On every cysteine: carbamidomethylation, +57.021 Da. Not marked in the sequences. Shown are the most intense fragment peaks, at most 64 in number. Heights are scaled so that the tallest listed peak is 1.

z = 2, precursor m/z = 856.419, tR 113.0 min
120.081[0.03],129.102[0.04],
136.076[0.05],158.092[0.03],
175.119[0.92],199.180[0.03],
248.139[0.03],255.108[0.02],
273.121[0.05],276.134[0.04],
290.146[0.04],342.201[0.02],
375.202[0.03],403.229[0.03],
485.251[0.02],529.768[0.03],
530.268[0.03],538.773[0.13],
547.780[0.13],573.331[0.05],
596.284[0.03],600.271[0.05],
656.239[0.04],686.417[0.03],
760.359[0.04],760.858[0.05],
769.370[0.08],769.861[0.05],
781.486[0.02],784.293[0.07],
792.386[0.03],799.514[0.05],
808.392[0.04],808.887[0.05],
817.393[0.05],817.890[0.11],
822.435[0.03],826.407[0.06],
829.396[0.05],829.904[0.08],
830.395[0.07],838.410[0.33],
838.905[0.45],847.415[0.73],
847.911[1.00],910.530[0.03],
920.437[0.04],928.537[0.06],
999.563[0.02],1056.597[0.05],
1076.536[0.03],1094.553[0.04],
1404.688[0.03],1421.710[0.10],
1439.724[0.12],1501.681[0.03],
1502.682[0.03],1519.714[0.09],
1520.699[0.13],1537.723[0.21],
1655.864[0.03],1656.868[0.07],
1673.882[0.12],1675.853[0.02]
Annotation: 175.119 y1; 290.146 y2; 403.229 y3; 573.331 y5; 686.417 y6; 799.514 y7; 928.537 y8; 1056.597 y9; 792.386 y13²⁺; 276.134 b2; 375.202 b3; 656.239 b5; 784.293 b6; 1537.723 b13; 158.092 y1-NH3; 273.121 y2-NH3; 781.486 y7-H2O; 910.530 y8-H2O; 596.284 y10-H2O²⁺; 485.251 b4-H2O; 1404.688 b12-H2O; 1519.714 b13-H2O; 1520.699 b13-NH3; 248.139 a2; 847.415 precursor-H2O²⁺; 847.911 precursor-NH3²⁺; 342.201 internal ILD; 120.081 imm. F
ID: QFVQDQELLGILDR plus a calcium ion in place of two protons (+37.947 Da), site not determined, highly likely, 90%
From protein: Spore coat protein (BATR1942_02180, A0ABM5LUP9) | Position in protein: 23-36 | Taxon: Bacillus atrophaeus | Precursor neutral mass: 1710.823 Da

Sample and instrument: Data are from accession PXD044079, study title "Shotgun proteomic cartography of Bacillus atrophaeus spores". Sample species: Bacillus atrophaeus ATCC 9372. Recorded for this sample: strain: ATCC 9372; material: spores; extract: SDS-PAGE single band, trypsin digest. Proteolysis: trypsin. The instrument was Q Exactive HF.